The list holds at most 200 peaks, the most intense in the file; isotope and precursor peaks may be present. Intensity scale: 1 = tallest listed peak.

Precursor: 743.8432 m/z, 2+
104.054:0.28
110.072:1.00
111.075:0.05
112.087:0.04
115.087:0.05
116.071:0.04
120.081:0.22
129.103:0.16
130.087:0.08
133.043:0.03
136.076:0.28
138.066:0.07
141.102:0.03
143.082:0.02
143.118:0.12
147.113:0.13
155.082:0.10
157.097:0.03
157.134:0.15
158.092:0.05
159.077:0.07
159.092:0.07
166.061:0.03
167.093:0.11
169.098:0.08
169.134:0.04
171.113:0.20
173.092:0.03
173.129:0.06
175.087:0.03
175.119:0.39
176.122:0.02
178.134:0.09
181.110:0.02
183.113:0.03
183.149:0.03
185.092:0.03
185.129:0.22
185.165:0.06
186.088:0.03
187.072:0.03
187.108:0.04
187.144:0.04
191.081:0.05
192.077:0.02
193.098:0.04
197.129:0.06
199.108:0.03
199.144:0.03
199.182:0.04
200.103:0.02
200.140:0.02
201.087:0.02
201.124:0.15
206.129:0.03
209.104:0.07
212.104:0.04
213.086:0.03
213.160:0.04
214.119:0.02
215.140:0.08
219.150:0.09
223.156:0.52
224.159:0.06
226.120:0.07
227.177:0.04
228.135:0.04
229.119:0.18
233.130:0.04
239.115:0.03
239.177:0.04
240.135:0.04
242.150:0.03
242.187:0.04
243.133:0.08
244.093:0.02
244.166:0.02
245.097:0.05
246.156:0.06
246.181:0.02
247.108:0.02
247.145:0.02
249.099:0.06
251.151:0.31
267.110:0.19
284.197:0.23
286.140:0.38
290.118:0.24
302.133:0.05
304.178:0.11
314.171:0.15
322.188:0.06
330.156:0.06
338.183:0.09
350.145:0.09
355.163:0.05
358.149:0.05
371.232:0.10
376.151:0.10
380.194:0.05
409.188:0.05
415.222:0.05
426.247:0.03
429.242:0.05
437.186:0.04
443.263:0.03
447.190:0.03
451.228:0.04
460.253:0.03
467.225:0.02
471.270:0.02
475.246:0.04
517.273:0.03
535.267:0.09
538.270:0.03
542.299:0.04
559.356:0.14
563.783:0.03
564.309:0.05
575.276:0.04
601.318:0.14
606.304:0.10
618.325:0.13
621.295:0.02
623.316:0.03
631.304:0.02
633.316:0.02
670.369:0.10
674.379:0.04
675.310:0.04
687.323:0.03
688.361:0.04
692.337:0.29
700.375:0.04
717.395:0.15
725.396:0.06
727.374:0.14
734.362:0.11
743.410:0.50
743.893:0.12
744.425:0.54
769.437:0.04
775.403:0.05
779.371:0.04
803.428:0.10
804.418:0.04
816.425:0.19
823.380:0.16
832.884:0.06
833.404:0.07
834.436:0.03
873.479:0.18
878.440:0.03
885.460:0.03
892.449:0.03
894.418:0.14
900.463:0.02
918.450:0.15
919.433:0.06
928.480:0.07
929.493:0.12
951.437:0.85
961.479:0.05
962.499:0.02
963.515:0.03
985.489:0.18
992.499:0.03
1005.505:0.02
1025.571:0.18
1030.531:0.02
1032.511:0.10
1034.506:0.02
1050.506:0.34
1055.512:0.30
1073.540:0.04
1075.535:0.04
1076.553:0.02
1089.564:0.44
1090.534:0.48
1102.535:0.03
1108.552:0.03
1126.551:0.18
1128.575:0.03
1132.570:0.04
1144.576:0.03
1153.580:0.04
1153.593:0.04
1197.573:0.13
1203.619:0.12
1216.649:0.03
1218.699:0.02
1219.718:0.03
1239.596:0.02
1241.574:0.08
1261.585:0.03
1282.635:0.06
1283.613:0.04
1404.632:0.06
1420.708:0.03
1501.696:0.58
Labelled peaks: y1 +R = 175.119; y2 +Y = 338.183; y3 +E = 467.225; y5 +PQ = 692.337; y6 +M = 823.380; y7 +A = 894.418; y8 +G = 951.437; y9 +V = 1050.506; y10 +F = 1197.573; b2 +TG = 159.077; b3 +M = 290.118; b4 +F = 437.186; y1-NH3 = 158.092; y5-NH3 = 675.310; int. VGA = 228.135; int. PQE = 355.163; immonium M = 104.054; immonium R-NH3 = 112.087; immonium F = 120.081; immonium Y = 136.076; y1 isotope = 176.122
Match: TGMFVGAMPQEYR
Match confidence: 99%
Runners-up: n/a
Calculated mass: 1485.6745 Da
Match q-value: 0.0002
Protein: Erythronolide synthase, modules 1 and 2 (eryA4, A0ABY3YT70)
Residues: 141-153
Taxon: Streptomyces rimosus

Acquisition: The sample originates from Streptomyces rimosus subsp. rimosus. Experimental condition: material: cells. Proteins were subjected to digestion with trypsin. The mass spectrometer used for acquisition was Q Exactive HF. Fragment m/z values are singly charged equivalents where a charge could be assigned, and as recorded otherwise.